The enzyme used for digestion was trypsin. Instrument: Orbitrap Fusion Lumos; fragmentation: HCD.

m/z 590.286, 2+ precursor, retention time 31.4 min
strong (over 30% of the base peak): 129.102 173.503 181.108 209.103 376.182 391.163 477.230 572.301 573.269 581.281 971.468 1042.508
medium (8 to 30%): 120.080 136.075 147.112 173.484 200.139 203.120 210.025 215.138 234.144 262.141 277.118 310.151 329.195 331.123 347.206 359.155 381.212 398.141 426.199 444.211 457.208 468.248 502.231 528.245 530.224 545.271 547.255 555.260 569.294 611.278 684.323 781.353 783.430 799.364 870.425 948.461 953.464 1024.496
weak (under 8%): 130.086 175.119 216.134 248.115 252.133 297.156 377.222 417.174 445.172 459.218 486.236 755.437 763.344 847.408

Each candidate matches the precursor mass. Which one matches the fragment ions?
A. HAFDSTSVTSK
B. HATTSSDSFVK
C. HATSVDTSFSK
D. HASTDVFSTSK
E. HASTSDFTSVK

Answer: C

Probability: 0.99
Explained peaks:
120.080  Imm-F
129.102  y1-H2O
130.086  y1-NH3
147.112  y1
181.108  a2
209.103  b2
216.134  y2-H2O
234.144  y2
310.151  b3
381.212  y3
468.248  y4
477.230  y9-H2O²⁺
486.236  y9²⁺
569.294  y5
581.281  precursor-H2O²⁺
611.278  b6
684.323  y6
781.353  b8-H2O
799.364  b8
870.425  y8
953.464  y9-H2O
971.468  y9
1024.496  y10-H2O
1042.508  y10